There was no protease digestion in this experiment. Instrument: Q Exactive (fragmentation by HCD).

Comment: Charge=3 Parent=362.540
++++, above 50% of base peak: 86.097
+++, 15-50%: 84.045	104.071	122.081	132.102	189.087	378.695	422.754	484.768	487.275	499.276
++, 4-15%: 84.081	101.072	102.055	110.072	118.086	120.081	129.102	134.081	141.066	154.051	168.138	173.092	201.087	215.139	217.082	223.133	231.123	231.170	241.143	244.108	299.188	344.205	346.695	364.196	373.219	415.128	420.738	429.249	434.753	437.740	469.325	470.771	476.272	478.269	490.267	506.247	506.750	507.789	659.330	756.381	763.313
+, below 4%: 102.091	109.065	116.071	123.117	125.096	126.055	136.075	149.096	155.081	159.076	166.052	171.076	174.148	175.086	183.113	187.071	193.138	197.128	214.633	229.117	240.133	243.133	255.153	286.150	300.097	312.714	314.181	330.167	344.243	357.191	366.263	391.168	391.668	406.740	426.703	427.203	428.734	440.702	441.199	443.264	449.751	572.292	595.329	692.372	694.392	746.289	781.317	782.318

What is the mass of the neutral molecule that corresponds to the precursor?
1084.598 Da, calculated as (m/z − 1.00728) × 3.

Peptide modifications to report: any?
Nope.

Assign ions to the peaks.
118.086: y1+ +V
443.264: y7++
507.789: y8++ +E
201.087: b2+ +AE
357.191: b3+ +R
286.150: b5++ +VD
364.196: b6++ +R
420.738: b7++ +L
484.768: b8++ +Q
229.117: y2-NH3+
434.753: y7-NH3++
499.276: y8-NH3++
173.092: a2+
84.045: E-H2O immonium
86.097: L/I immonium
101.072: Q immonium
102.055: E immonium

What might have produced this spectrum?
AERVDRLQV
Match probability: 99%

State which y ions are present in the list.
y1, y7 and y8.

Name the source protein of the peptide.
Actin-binding protein WASF2 (WASF2, Q9Y6W5), residues 69 to 77.